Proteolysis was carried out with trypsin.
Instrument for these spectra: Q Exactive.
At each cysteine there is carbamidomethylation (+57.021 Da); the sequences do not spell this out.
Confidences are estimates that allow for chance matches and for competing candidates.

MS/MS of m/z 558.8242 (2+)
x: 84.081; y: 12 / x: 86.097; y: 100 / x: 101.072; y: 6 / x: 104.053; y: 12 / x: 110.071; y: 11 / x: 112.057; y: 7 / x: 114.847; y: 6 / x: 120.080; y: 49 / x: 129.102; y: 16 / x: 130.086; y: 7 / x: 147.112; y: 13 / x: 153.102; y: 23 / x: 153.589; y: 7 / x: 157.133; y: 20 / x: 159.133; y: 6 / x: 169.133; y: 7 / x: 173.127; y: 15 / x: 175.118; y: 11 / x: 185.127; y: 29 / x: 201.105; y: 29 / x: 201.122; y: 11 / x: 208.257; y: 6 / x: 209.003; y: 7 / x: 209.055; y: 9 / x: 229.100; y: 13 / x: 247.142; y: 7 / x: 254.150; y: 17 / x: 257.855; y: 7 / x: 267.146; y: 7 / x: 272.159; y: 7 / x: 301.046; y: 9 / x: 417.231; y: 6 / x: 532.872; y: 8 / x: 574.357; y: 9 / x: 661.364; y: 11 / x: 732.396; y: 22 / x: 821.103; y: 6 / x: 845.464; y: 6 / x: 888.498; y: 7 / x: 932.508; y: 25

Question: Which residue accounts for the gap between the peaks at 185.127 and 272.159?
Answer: The distance between the peaks is 87.032, which fits the residue mass of serine (S), 87.032.

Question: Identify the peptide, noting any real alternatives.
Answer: LASLAMELIR (0.99)

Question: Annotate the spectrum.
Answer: 86.097 = Imm-L/I | 104.053 = Imm-M | 157.133 = a2 | 173.127 = internal SL-CO | 175.118 = y1 | 185.127 = b2 | 201.122 = internal SL | 254.150 = b3-H2O | 272.159 = b3 | 661.364 = y5 | 732.396 = y6 | 932.508 = y8